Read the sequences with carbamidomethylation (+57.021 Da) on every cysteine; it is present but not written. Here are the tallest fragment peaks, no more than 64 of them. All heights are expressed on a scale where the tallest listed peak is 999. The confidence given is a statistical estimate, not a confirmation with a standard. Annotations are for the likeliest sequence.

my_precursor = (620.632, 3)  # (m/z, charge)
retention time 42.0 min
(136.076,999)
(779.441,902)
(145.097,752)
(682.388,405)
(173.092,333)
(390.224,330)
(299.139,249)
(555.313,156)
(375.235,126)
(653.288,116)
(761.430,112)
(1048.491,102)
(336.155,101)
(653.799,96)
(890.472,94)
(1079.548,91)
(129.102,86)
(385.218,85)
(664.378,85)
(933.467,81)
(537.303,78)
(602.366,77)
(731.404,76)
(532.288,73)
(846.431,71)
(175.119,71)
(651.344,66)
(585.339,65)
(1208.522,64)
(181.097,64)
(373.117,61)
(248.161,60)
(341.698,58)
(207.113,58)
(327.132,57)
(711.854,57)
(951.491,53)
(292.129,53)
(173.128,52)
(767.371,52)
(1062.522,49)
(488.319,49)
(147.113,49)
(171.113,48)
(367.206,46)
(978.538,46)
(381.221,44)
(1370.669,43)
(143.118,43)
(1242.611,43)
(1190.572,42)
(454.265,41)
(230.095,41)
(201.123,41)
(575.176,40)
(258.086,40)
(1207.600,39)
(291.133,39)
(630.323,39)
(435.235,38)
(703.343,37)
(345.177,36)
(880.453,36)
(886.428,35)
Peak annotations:
* 175.12 = y1
* 375.24 = y3
* 488.32 = y4
* 602.37 = y5
* 731.40 = y6
* 846.43 = y7
* 933.47 = y8
* 1048.49 = y9
* 1208.52 = y10
* 653.29 = y11^2+
* 345.18 = b3
* 173.09 = b3^2+
* 555.31 = b5
* 585.34 = y5-NH3
* 537.30 = b5-H2O
Best candidate: KDTPLPCDSDENISIR - high, 99%
Mods: only the fixed ones; Theoretical neutral mass: 1858.8731 Da; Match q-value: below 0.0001; Order taken from the database: K1-T3, P4-L5, S14-I15

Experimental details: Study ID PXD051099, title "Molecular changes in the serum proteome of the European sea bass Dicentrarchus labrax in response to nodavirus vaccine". Organism: Dicentrarchus labrax. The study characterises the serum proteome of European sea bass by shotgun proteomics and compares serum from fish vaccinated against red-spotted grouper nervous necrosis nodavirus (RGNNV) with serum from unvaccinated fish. Protease: trypsin. Data were collected on Orbitrap Exploris 480.